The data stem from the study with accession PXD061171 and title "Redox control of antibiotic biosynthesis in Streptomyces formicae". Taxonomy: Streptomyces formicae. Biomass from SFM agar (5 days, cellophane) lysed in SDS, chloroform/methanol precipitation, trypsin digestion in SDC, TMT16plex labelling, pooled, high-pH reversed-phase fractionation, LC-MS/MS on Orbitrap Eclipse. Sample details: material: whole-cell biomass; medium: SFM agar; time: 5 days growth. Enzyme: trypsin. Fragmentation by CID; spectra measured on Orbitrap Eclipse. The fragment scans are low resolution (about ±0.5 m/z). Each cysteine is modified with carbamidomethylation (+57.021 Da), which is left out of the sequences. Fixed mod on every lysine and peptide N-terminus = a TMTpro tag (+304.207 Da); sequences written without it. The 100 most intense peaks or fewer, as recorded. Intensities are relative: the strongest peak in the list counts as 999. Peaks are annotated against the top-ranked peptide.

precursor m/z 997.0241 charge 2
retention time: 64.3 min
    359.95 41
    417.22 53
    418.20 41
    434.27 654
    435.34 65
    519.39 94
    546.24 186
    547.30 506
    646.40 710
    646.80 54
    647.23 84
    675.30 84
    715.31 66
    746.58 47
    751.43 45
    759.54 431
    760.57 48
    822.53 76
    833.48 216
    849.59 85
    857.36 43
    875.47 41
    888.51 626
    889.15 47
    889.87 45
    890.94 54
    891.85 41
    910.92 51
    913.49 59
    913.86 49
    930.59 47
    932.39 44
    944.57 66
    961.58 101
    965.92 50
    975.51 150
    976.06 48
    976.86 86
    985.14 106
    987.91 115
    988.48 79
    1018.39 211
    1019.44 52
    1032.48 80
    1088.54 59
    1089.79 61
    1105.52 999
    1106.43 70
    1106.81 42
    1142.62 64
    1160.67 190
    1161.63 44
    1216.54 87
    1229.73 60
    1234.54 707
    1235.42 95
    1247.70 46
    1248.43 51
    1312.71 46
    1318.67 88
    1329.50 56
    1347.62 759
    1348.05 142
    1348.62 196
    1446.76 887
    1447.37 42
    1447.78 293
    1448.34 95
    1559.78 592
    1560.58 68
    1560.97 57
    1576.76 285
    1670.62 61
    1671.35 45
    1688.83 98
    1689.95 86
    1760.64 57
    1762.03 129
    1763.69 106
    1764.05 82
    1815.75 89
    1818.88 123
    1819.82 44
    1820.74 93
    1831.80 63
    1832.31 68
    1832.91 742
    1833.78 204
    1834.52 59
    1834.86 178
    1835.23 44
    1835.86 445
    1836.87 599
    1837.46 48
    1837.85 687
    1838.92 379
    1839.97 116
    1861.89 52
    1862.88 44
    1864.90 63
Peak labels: 417.22 is y_3, 434.27 is b_1, 435.34 is b_1 13C, 519.39 is a_2, 546.24 is y_4, 547.30 is b_2, 646.40 is b_3, 675.30 is y_5, 759.54 is b_4, 760.57 is b_4 13C, 833.48 is y_7, 888.51 is b_5, 961.58 is y_8, 975.51 is b_6, 987.91 is p-H2O^2+, 1018.39 is y_9, 1019.44 is y_9 13C, 1032.48 is b_7, 1088.54 is y_10-NH3, 1105.52 is y_10, 1106.43 is y_10 13C, 1142.62 is b_8-H2O, 1160.67 is b_8, 1161.63 is b_8 13C, 1216.54 is y_11-H2O, 1229.73 is b_9-H2O, 1234.54 is y_11, 1235.42 is y_11 13C, 1247.70 is b_9, 1318.67 is b_10, 1347.62 is y_12, 1446.76 is y_13, 1447.78 is b_11, 1559.78 is y_14, 1560.58 is y_14 13C, 1576.76 is b_12, 1818.88 is b_14, 1819.82 is b_14 13C
Leading candidate: EIVLESGQSAEEIER
Reliability: 99%
Next best: none in contention
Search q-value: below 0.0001